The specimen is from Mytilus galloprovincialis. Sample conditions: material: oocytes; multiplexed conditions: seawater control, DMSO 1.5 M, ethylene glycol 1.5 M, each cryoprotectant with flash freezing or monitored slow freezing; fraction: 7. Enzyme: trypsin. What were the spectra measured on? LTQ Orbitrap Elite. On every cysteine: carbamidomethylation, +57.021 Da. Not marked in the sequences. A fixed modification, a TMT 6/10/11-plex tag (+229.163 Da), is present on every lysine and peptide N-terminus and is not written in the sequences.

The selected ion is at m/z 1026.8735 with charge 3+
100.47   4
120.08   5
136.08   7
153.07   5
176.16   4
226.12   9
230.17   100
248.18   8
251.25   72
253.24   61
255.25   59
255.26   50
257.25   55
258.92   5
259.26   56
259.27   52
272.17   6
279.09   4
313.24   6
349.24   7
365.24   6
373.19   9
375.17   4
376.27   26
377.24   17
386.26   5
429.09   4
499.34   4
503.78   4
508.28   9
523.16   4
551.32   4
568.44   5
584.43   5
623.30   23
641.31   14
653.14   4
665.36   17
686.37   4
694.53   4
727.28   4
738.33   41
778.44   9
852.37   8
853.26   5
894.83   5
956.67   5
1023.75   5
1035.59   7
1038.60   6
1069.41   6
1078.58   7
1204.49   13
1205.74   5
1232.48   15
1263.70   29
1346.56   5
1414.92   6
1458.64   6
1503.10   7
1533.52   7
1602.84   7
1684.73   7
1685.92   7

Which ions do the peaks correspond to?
[(120.08, "immonium F"), (136.08, "immonium Y"), (230.17, "whole tag"), (349.24, "a1"), (373.19, "int(PQF)"), (376.27, "y1"), (377.24, "b1"), (508.28, "b2"), (584.43, "int(ILK)"), (623.30, "b3"), (665.36, "y4"), (738.33, "b4"), (778.44, "y5"), (852.37, "b6"), (1038.60, "y7"), (1069.41, "b8"), (1204.49, "a9"), (1232.48, "b9"), (1263.70, "y9"), (1458.64, "b11")]

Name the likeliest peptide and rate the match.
{"FMDN[Deamidated]GGCGYILKPQFLLSSDK": 0.99}

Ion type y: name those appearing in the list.
y1, y4, y5, y7 and y9.

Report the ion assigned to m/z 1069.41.
That's b8 at m/z 1069.41, in other words the first 8 residues (FMDNGGCG), charge 1+.